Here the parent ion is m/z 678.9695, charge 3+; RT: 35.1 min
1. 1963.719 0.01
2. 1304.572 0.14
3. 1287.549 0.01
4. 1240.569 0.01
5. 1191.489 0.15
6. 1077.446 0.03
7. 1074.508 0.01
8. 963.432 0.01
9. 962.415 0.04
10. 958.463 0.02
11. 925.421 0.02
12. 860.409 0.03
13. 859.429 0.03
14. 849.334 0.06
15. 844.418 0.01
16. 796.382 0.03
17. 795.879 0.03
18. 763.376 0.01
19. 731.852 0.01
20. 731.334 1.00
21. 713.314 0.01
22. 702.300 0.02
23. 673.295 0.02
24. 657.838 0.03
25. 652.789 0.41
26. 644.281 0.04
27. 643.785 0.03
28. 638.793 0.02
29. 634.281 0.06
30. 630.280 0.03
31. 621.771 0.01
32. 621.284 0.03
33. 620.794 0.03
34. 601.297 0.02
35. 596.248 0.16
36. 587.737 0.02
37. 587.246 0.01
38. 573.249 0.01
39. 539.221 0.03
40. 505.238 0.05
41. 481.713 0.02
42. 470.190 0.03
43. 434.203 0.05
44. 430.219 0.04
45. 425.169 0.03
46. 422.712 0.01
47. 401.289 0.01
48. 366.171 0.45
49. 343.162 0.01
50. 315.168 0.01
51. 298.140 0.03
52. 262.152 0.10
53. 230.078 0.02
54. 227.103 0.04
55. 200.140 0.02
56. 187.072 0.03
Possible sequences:
* KADEEEM[Oxidation]LDNLPEAGDSR [very strong, 99%]
PTMs: oxidation on M7
Formula: C81H131N23O36S
Precursor mass error: +0.9 ppm
Intensity explained: 89%
Bonds covered: 13 of 17
Protein match: Ubiquitin-conjugating enzyme E2 T (UBE2T, Q9NPD8)
Position in protein: 156-173
Species: Homo sapiens
Fragment ions: int AD 187.072 | b2 200.140 | int PE 227.103 | int DN 230.078 | y2 262.152 | b3-NH3 298.140 | b3 315.168 | int LDN 343.162 | y7^2 366.171 | y8^2 422.712 | b7^2 425.169 | y4 434.203 | int PEAGD 470.190 | b8^2 481.713 | y5 505.238 | b9^2 539.221 | b5 573.249 | b10-H2O^2 587.246 | b10-NH3^2 587.737 | b10^2 596.248 | y6 634.281 | b11-H2O^2 643.785 | b11-NH3^2 644.281 | b11^2 652.789 | precursor-NH3^3 673.295 | b6 702.300 | y7 731.334 | y8 844.418 | b7 849.334 | y9 958.463 | b8 962.415 | b9 1077.446 | b10 1191.489 | b11-CH4SO 1240.569 | b11-NH3 1287.549 | b11 1304.572

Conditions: Taxon: Homo sapiens. Spectra were acquired by HCD fragmentation.